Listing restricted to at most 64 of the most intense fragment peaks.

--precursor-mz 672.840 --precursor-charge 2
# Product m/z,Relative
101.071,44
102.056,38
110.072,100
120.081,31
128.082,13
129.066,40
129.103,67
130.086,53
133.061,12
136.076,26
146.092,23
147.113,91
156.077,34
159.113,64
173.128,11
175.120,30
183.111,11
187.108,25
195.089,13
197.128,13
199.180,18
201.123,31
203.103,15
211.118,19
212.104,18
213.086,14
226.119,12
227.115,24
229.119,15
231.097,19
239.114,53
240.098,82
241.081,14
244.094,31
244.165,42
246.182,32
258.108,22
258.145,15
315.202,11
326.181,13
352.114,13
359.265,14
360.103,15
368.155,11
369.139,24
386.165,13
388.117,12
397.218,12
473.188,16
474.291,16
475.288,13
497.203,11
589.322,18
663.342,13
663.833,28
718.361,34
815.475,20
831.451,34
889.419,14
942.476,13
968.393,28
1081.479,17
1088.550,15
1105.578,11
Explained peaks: 101.071 [a(1)]; 102.056 [immonium E]; 129.103 [y(1)-H2O]; 130.086 [y(1)-NH3]; 147.113 [y(1)]; 239.114 [b(2)-H2O]; 240.098 [b(2)-NH3]; 246.182 [y(2)]; 359.265 [y(3)]; 360.103 [int(EDD)]; 368.155 [b(3)-H2O]; 369.139 [b(3)-NH3]; 386.165 [b(3)]; 473.188 [int(LEDD)]; 474.291 [y(4)]; 497.203 [b(4)-NH3]; 589.322 [y(5)]; 663.833 [p-H2O²⁺]; 718.361 [y(6)]; 831.451 [y(7)]; 942.476 [y(8)-NH3]; 968.393 [b(8)-H2O]; 1081.479 [b(9)-H2O]; 1088.550 [y(9)]
Peptide: QQEQLEDDLVK (prob. 0.99)
Chemical formula: C56H93N15O23
Theoretical neutral mass: 1343.6569 Da
Intensity explained: 46%
Cleavages seen: 9 of 10
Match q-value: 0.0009
Protein: Protein let-418 (let-418, G5EBZ4)
Species: Caenorhabditis elegans
Neutral mass: 1343.665 Da
Order taken from the database: none

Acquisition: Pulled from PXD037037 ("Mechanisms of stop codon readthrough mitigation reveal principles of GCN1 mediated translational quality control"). Species in the dataset: Caenorhabditis elegans and Homo sapiens. The protease here was trypsin. Acquisition details: instrument Q Exactive HF, fragmentation HCD.